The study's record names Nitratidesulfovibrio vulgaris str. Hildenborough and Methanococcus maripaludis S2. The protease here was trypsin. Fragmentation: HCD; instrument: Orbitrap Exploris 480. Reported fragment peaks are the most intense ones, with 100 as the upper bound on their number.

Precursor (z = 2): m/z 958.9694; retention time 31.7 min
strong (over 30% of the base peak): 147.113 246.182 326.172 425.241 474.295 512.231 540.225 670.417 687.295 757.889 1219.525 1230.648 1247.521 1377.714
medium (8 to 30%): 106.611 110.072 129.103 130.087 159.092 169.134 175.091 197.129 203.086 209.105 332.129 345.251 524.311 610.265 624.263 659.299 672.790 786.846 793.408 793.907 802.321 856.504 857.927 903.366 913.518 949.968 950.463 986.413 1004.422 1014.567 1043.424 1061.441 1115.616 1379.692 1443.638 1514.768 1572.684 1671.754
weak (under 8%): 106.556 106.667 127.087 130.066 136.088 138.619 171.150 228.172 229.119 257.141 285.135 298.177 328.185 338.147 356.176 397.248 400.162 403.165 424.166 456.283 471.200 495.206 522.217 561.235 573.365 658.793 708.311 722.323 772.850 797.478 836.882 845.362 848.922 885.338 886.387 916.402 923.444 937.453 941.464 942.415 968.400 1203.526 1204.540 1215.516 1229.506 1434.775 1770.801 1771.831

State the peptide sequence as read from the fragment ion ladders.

Neutral mass 1915.924 Da (precursor m/z 958.9694, 2+).

y series, read from the C-terminus, beginning at water plus a proton (19.018):
y1 147.113: +128.095 = K
y2 246.182: +99.069 = V
y3 345.251: +99.069 = V
y4 474.295: +129.044 = E
y5 573.365: +99.070 = V
y6 670.417: +97.052 = P
y7 856.504: +186.087 = W
y8 913.518: +57.014 = G
y9 1014.567: +101.049 = T
y10 1115.616: +101.049 = T
y11 1230.648: +115.032 = D
y12 1377.714: +147.066 = F
y13 1514.768: +137.054 = H
Subtracting the last y ion from MH+: 402.16 = a stretch of undetermined residues

b series, N-terminal end first, starting from the mass of a proton (1.007):
b2 203.086: +202.079 = a gap (could be A + M, or C + V, or D + S, or T + T, in either order)
b3 332.129: +129.043 = E
b4 403.165: +71.036 = A
b5 540.225: +137.060 = H
b6 687.295: +147.070 = F
b7 802.321: +115.026 = D
b8 903.366: +101.045 = T
b9 1004.422: +101.056 = T
b10 1061.441: +57.019 = G
b11 1247.521: +186.080 = W
b13 1443.638: +196.117 = a gap (could be P + V, in either order)
b14 1572.684: +129.046 = E
b15 1671.754: +99.070 = V
The gap from the last b ion to the whole peptide (MH+, less water) is 227.17, which corresponds to a gap (could be K + V, in either order)

Result: [202.079]EAHFDTTGWPVEVVK, incomplete where a mass is shown.

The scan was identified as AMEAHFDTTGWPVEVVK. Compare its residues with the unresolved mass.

202.079: AM, 202.078 by calculation
Its calculated mass is 1915.914 Da, and the precursor gives 1915.924.

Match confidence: 99%
Peaks accounted for: 110.072 is H immonium, 129.103 is y1-H2O, 130.087 is y1-NH3, 147.113 is y1, 159.092 is W immonium, 169.134 is internal PV-CO, 175.091 is a2, 197.129 is internal PV, 203.086 is b2, 209.105 is internal AH, 228.172 is y2-H2O, 229.119 is internal VE, 246.182 is y2, 257.141 is internal HF-CO, 285.135 is internal HF, 326.172 is internal PVE, 328.185 is internal VEV, 332.129 is b3, 338.147 is internal EAH, 345.251 is y3, 356.176 is internal AHF, 400.162 is internal HFD, 403.165 is b4, 425.241 is internal PVEV, 456.283 is y4-H2O, 471.200 is internal AHFD, 474.295 is y4, 512.231 is a5, 522.217 is b5-H2O, 524.311 is internal PVEVV, 540.225 is b5, 573.365 is y5, 624.263 is b11++, 659.299 is a6, 670.417 is y6, 672.790 is b12++, 687.295 is b6, 722.323 is b13++, 757.889 is y13++, 786.846 is b14++, 793.408 is y14++, 793.907 is y14++ M+1, 802.321 is b7, 848.922 is y15-H2O++, 856.504 is y7, 857.927 is y15++, 903.366 is b8, 913.518 is y8, 923.444 is y16++, 949.968 is p-H2O++, 950.463 is p-NH3++, 986.413 is b9-H2O, 1004.422 is b9, 1014.567 is y9, 1043.424 is b10-H2O, 1061.441 is b10, 1115.616 is y10, 1219.525 is a11, 1229.506 is b11-H2O, 1230.648 is y11, 1247.521 is b11, 1377.714 is y12, 1443.638 is b13, 1514.768 is y13, 1572.684 is b14, 1671.754 is b15